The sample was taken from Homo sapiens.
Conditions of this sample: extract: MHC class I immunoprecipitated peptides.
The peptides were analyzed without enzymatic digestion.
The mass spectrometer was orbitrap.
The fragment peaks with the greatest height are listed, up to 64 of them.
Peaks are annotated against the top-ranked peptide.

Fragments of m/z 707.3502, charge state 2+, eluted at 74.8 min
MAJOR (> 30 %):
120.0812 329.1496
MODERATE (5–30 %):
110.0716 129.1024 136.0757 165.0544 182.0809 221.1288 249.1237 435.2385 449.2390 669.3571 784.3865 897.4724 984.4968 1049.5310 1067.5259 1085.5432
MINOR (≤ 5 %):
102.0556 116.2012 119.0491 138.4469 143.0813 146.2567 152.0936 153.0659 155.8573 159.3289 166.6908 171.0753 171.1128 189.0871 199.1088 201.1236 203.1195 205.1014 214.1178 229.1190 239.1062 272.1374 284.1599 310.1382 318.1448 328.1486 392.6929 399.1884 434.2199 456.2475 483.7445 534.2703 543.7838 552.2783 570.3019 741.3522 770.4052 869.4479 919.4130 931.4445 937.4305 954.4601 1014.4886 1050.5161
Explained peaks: 182.0809: y1 +Y, 329.1496: y2 +F, 543.7838: y9(2+), 199.1088: b2 +PT, 328.1486: b3 +E, 456.2475: b4 +K, 669.3571: b6 +NV, 784.3865: b7 +D, 392.6929: b7(2+), 897.4724: b8 +L, 449.2390: b8(2+), 984.4968: b9 +S, 1085.5432: b10 +T, 310.1382: b3-H2O, 552.2783: b5-H2O, 483.7445: b9-H2O(2+), 1067.5259: b10-H2O, 534.2703: b10-H2O(2+), 171.1128: a2, 171.0753: internal ST-H2O, 189.0871: internal ST, 201.1236: internal LS, 214.1178: internal NV, 221.1288: internal TF-CO, 229.1190: internal DL, 249.1237: internal TF, 102.0556: imm(E), 120.0812: imm(F), 136.0757: imm(Y)
Possible identities:
* PTEKNVDLSTFY - 99%
Bond coverage: 9 of 11
Organism: Homo sapiens
Measured neutral mass: 1412.686 Da